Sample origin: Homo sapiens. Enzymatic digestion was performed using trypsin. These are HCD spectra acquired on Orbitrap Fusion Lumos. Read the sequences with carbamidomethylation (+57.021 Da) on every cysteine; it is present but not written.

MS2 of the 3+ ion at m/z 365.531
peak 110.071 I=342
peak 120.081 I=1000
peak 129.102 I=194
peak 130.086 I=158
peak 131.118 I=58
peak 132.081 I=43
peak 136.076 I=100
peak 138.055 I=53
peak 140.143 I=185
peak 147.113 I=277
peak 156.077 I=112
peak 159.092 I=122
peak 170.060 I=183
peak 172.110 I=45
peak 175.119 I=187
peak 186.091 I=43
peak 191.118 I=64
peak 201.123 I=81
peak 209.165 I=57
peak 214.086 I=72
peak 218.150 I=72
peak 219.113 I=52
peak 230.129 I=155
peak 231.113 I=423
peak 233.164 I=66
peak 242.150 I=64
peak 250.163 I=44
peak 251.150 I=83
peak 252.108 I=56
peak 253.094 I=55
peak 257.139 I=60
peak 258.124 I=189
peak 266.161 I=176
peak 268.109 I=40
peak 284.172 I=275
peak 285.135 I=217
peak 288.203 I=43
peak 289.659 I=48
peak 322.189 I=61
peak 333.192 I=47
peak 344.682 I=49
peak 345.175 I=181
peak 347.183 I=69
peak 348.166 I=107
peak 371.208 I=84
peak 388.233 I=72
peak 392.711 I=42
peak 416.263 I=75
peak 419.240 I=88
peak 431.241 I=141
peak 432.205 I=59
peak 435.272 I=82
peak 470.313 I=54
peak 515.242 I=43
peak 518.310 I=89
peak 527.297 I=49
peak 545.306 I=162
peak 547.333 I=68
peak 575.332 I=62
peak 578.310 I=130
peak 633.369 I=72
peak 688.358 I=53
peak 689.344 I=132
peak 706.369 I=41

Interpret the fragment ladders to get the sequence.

The precursor at m/z 365.531, charge 3+, has a neutral mass of 1093.571 Da.

With water plus a proton (19.018) as the starting point, the y ladder from the C-terminus reads:
y1 147.113: +128.095 = K
y2 284.172: +137.059 = H
y3 431.241: +147.069 = F
y4 578.310: +147.069 = F
y5 706.369: +128.059 = Q
Gap between the last y ion and the whole peptide (MH+): 388.21 = a gap (residues unknown)

Sequence with mass gaps: {388.21}QFFHK.

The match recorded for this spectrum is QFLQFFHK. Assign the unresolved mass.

388.21: QFL, 388.211 by calculation
Total: 1093.571 Da calculated, 1093.571 Da from the precursor.

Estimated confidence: 0.99
Peak annotations: 110.07 (immonium H), 120.08 (immonium F), 129.10 (y1-H2O), 130.09 (y1-NH3), 147.11 (y1), 258.12 (b2-H2O), 266.16 (y2-H2O), 284.17 (y2), 289.66 (y4++), 345.18 (y5-NH3++), 371.21 (b3-H2O), 431.24 (y3), 432.21 (int(FFH)), 578.31 (y4), 689.34 (y5-NH3), 706.37 (y5)